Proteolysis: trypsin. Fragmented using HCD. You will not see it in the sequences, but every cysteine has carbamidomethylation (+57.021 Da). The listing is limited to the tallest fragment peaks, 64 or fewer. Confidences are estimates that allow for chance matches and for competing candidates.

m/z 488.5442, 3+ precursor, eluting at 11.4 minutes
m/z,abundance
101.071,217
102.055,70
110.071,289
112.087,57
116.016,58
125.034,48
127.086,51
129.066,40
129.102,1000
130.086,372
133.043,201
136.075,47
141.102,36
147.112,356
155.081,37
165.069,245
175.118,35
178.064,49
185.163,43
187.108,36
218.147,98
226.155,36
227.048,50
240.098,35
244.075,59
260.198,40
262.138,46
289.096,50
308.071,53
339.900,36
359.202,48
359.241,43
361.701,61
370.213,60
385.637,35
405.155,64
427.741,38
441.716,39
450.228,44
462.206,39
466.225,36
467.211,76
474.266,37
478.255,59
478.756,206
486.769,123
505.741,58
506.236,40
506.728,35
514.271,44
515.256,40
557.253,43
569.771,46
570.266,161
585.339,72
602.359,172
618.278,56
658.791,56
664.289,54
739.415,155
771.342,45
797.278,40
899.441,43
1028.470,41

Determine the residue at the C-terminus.
K = lysine.

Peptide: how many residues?
A total of 11 residues.

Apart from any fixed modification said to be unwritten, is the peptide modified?
Yes. What should be reported: oxidation on M1.

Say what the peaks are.
147.11 is y1, 218.15 is y2, 602.36 is y5, 739.42 is y6, 370.21 is y6^2+, 899.44 is y7, 450.23 is y7^2+, 658.79 is y10^2+, 308.07 is b2, 129.10 is y1-H2O, 130.09 is y1-NH3, 585.34 is y5-NH3, 361.70 is y6-NH3^2+, 441.72 is y7-NH3^2+, 505.74 is y8-H2O^2+, 506.24 is y8-NH3^2+, 569.77 is y9-H2O^2+, 570.27 is y9-NH3^2+, 244.08 is b2-CH4SO, 467.21 is precursor-CH4SO^3+, 101.07 is Imm-Q, 102.06 is Imm-E, 110.07 is Imm-H, 112.09 is Imm-R-NH3, 133.04 is Imm-C(cam)

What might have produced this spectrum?
M[Oxidation]CQECHDRIAK
ID confidence: 0.99

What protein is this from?
Uncharacterized protein YlaI (ylaI, O07633), residues 34 to 44.

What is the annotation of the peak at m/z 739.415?
Ion y6 is the peak at m/z 739.415: the last 6 residues (HDRIAK), charge 1+.

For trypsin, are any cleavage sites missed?
missed=1; after R8.